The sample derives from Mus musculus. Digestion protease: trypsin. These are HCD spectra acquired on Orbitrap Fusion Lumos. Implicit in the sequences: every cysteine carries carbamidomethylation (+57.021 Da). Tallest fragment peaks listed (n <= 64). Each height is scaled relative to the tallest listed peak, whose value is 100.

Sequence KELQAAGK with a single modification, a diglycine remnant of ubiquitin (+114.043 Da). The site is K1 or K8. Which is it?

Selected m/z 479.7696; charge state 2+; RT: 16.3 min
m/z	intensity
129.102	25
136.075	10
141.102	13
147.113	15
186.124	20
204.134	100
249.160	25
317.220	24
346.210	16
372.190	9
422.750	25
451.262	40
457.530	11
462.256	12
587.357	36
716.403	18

It is K1, and not K8, that fits y2 at 204.134, y6 at 587.357 and y7 at 716.403. The modification lies on K1, hence K[+114.0429]ELQAAGK.

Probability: 0.99
Fragment ions: 204.134 y2 | 587.357 y6 | 129.102 y1-H2O | 186.124 y2-H2O | 716.403 y7 | 346.210 y4 | 147.113 y1 | 372.190 b2